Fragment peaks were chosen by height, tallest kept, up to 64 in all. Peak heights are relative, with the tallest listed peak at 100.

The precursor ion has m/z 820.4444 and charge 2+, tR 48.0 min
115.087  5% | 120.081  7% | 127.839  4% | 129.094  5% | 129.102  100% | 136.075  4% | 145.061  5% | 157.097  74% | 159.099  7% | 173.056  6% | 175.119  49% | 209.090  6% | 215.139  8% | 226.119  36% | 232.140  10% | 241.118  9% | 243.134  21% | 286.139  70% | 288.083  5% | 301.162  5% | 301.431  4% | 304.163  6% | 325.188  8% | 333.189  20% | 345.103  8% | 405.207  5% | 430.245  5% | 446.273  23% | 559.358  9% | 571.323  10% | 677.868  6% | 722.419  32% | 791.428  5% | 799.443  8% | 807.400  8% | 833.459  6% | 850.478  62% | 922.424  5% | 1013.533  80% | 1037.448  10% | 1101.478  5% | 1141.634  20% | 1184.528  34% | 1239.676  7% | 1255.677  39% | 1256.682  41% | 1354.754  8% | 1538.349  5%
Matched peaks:
a_1 129.102
Imm-Y 136.075
b_1 157.097
y_1 175.119
LT internal 215.139
y_2 232.140
b_2 286.139
y_3 333.189
y_4 446.273
y_5 559.358
y_9^2+ 571.323
y_11^2+ 677.868
y_6 722.419
y_7-NH3 833.459
y_7 850.478
y_8 1013.533
y_9 1141.634
y_10 1255.677
y_10 isotope 1256.682
y_11 1354.754
Sequence: (+43.01)-LEVNKYQYLLTGR
Confidence: 0.99
Modifications: carbamylation on the N-terminus
From protein: Metalloproteinase inhibitor 3 (TIMP3, P35625)
Measured neutral mass: 1638.874 Da

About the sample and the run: This one is from Homo sapiens. Recorded for this sample: material: lung tissue; clinical group: lung squamous cell carcinoma tumor; method: label-free LC-MS/MS, Q Exactive, basic reversed-phase fractionation; fraction: bRPLC fraction 09. Protease: trypsin. Peptide fragmentation: HCD.